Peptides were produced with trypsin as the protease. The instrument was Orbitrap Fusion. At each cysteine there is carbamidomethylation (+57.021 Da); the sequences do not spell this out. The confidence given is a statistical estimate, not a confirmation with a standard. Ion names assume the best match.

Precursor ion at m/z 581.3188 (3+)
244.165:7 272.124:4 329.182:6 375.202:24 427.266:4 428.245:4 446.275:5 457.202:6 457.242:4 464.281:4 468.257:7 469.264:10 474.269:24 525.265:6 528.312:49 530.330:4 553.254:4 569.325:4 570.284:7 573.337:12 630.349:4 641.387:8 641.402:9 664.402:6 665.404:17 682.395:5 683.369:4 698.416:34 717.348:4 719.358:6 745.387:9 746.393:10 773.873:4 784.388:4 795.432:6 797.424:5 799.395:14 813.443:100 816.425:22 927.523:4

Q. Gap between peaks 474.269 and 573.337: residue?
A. The step is 99.068; valine (V) has residue mass 99.068 and matches it.

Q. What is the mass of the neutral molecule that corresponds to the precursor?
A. Applying (m/z − 1.00728) × 3 yields 1740.935 Da.

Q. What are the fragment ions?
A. 244.165 (y2), 272.124 (internal VGD), 375.202 (b3), 446.275 (a4), 457.242 (b4-17), 474.269 (b4), 528.312 (y5), 573.337 (b5), 630.349 (b6), 641.402 (y6), 698.416 (y7), 745.387 (b7), 795.432 (y8-18), 799.395 (b8-17), 813.443 (y8), 816.425 (b8)

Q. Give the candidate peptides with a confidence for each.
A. LFNVVGDAIDGLGNLPK - almost certain, 99%